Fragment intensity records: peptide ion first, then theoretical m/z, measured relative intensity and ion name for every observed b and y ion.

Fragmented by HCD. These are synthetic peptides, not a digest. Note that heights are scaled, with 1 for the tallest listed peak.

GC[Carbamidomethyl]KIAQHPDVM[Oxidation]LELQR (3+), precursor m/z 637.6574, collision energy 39
    Mz: 175.1190 y: 0.96 assignment: y(1)
    Mz: 218.0594 y: 0.64 assignment: b(2)
    Mz: 303.1775 y: 0.24 assignment: y(2)
    Mz: 346.1544 y: 0.20 assignment: b(3)
    Mz: 403.2155 y: 0.08 assignment: y(6)++
    Mz: 416.2616 y: 0.84 assignment: y(3)
    Mz: 459.2384 y: 0.48 assignment: b(4)
    Mz: 504.2400 y: 0.28 assignment: b(9)++
    Mz: 530.2755 y: 0.16 assignment: b(5)
    Mz: 545.3042 y: 0.72 assignment: y(4)
    Mz: 553.7742 y: 0.04 assignment: b(10)++
    Mz: 558.7896 y: 0.40 assignment: y(9)++
    Mz: 627.3190 y: 0.32 assignment: y(10)++
    Mz: 658.3882 y: 1.00 assignment: y(5)
    Mz: 726.8668 y: 0.08 assignment: y(12)++
    Mz: 783.4089 y: 0.16 assignment: y(13)++
    Mz: 795.3930 y: 0.44 assignment: b(7)
    Mz: 805.4236 y: 0.32 assignment: y(6)
    Mz: 847.4564 y: 0.08 assignment: y(14)++
    Mz: 904.4921 y: 0.32 assignment: y(7)
    Mz: 1019.5190 y: 0.28 assignment: y(8)
    Mz: 1116.5718 y: 0.92 assignment: y(9)
    Mz: 1253.6307 y: 0.08 assignment: y(10)

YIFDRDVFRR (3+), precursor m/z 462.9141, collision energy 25
    Mz: 175.1190 y: 0.11 assignment: y(1)
    Mz: 277.1547 y: 0.11 assignment: b(2)
    Mz: 289.1821 y: 1.00 assignment: y(4)++
    Mz: 346.6956 y: 0.01 assignment: y(5)++
    Mz: 424.7461 y: 0.21 assignment: y(6)++
    Mz: 478.2885 y: 0.02 assignment: y(3)
    Mz: 482.2596 y: 0.04 assignment: y(7)++
    Mz: 539.2500 y: 0.03 assignment: b(4)
    Mz: 555.7938 y: 0.58 assignment: y(8)++
    Mz: 606.8116 y: 0.06 assignment: b(9)++
    Mz: 612.3358 y: 0.15 assignment: y(9)++
    Mz: 810.3781 y: 0.22 assignment: b(6)

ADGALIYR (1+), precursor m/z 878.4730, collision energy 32
    Mz: 175.1190 y: 0.17 assignment: y(1)
    Mz: 244.0928 y: 0.06 assignment: b(3)
    Mz: 315.1299 y: 0.16 assignment: b(4)
    Mz: 338.1823 y: 0.05 assignment: y(2)
    Mz: 428.2140 y: 0.22 assignment: b(5)
    Mz: 451.2664 y: 0.03 assignment: y(3)
    Mz: 541.2980 y: 0.06 assignment: b(6)
    Mz: 692.4090 y: 1.00 assignment: y(6)

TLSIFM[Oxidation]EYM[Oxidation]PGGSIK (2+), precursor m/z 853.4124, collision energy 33
    Mz: 147.1128 y: 0.06 assignment: y(1)
    Mz: 215.1390 y: 0.36 assignment: b(2)
    Mz: 260.1969 y: 0.04 assignment: y(2)
    Mz: 302.1711 y: 0.29 assignment: b(3)
    Mz: 347.2289 y: 0.05 assignment: y(3)
    Mz: 404.2504 y: 0.05 assignment: y(4)
    Mz: 415.2551 y: 0.02 assignment: b(4)
    Mz: 461.2718 y: 0.05 assignment: y(5)
    Mz: 558.3246 y: 1.00 assignment: y(6)
    Mz: 572.7543 y: 0.02 assignment: y(10)++
    Mz: 646.2885 y: 0.03 assignment: y(11)++
    Mz: 705.3600 y: 0.13 assignment: y(7)
    Mz: 868.4233 y: 0.13 assignment: y(8)
    Mz: 997.4659 y: 0.14 assignment: y(9)
    Mz: 1144.5013 y: 0.07 assignment: y(10)
    Mz: 1291.5697 y: 0.08 assignment: y(11)
    Mz: 1491.6858 y: 0.02 assignment: y(13)

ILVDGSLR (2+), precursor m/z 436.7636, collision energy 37
    Mz: 175.1190 y: 0.49 assignment: y(1)
    Mz: 227.1754 y: 0.74 assignment: b(2)
    Mz: 288.2030 y: 0.05 assignment: y(2)
    Mz: 432.2565 y: 0.80 assignment: y(4)
    Mz: 547.2834 y: 0.94 assignment: y(5)
    Mz: 646.3519 y: 1.00 assignment: y(6)
    Mz: 759.4359 y: 0.19 assignment: y(7)

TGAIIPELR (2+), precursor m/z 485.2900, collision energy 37
    Mz: 159.0764 y: 0.60 assignment: b(2)
    Mz: 175.1190 y: 0.17 assignment: y(1)
    Mz: 230.1135 y: 0.74 assignment: b(3)
    Mz: 257.6528 y: 0.07 assignment: y(4)++
    Mz: 288.2030 y: 0.48 assignment: y(2)
    Mz: 343.1976 y: 0.13 assignment: b(4)
    Mz: 417.2456 y: 0.03 assignment: y(3)
    Mz: 514.2984 y: 1.00 assignment: y(4)
    Mz: 627.3824 y: 0.50 assignment: y(5)
    Mz: 740.4665 y: 0.26 assignment: y(6)
    Mz: 811.5036 y: 0.11 assignment: y(7)
    Mz: 868.5251 y: 0.09 assignment: y(8)

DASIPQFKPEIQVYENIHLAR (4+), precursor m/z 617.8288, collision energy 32
    Mz: 175.1190 y: 0.15 assignment: y(1)
    Mz: 187.0713 y: 0.73 assignment: b(2)
    Mz: 246.1561 y: 0.18 assignment: y(2)
    Mz: 248.6532 y: 0.15 assignment: y(4)++
    Mz: 274.1034 y: 1.00 assignment: b(3)
    Mz: 305.1952 y: 0.05 assignment: y(5)++
    Mz: 359.2401 y: 0.28 assignment: y(3)
    Mz: 362.2166 y: 0.12 assignment: y(6)++
    Mz: 387.1874 y: 0.05 assignment: b(4)
    Mz: 426.7379 y: 0.07 assignment: y(7)++
    Mz: 496.2990 y: 0.63 assignment: y(4)
    Mz: 508.2696 y: 0.37 assignment: y(8)++
    Mz: 527.9510 y: 0.06 assignment: y(13)+++
    Mz: 557.8038 y: 0.17 assignment: y(9)++
    Mz: 570.6493 y: 0.05 assignment: y(14)+++
    Mz: 609.3831 y: 0.18 assignment: y(5)
    Mz: 613.8244 y: 0.09 assignment: b(11)++
    Mz: 619.6721 y: 0.05 assignment: y(15)+++
    Mz: 621.8331 y: 0.06 assignment: y(10)++
    Mz: 662.3583 y: 0.07 assignment: y(16)+++
    Mz: 678.3751 y: 0.10 assignment: y(11)++
    Mz: 694.7092 y: 0.89 assignment: y(17)+++
    Mz: 723.4260 y: 0.48 assignment: y(6)
    Mz: 727.3879 y: 0.11 assignment: b(13)++
    Mz: 732.4039 y: 0.02 assignment: y(18)+++
    Mz: 791.4229 y: 0.51 assignment: y(13)++
    Mz: 852.4686 y: 0.52 assignment: y(7)
    Mz: 855.4703 y: 0.16 assignment: y(14)++
    Mz: 929.0045 y: 0.17 assignment: y(15)++
    Mz: 984.5149 y: 0.10 assignment: b(9)
    Mz: 993.0338 y: 0.05 assignment: y(16)++
    Mz: 1015.5320 y: 0.78 assignment: y(8)
    Mz: 1041.5602 y: 0.11 assignment: y(17)++
    Mz: 1114.6003 y: 0.34 assignment: y(9)
    Mz: 1226.6416 y: 0.02 assignment: b(11)
    Mz: 1242.6589 y: 0.11 assignment: y(10)
    Mz: 1355.7430 y: 0.04 assignment: y(11)
    Mz: 1581.8384 y: 0.09 assignment: y(13)